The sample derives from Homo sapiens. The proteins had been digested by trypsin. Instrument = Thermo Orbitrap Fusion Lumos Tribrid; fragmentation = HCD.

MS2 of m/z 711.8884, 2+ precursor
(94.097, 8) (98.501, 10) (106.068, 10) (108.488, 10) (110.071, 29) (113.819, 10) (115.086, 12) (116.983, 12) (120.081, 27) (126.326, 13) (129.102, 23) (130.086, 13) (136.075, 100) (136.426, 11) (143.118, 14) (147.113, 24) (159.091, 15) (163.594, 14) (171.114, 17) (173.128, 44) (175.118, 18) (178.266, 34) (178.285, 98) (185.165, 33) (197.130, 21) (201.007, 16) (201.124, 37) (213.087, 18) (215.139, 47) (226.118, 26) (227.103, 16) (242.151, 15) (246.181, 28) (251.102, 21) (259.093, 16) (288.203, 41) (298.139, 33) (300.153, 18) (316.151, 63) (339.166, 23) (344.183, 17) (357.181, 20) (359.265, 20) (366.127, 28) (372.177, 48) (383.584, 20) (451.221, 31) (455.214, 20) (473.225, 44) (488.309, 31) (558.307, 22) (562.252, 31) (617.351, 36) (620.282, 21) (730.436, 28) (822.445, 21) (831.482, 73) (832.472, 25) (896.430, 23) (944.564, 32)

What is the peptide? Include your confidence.
- ISDYLTIEELVK (confidence 99%)

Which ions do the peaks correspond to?
147.113 y1, 246.181 y2, 359.265 y3, 488.309 y4, 617.351 y5, 730.436 y6, 831.482 y7, 944.564 y8, 201.124 b2, 316.151 b3, 129.102 y1-H2O, 130.086 y1-NH3, 298.139 b3-H2O, 173.128 a2, 344.183 int(TIE), 366.127 int(SDY), 372.177 int(IEE), 473.225 int(TIEE), 136.075 imm(Y)

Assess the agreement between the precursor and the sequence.
By calculation the m/z is 711.8900, which means an error of -2.2 ppm.

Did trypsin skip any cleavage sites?
It has none.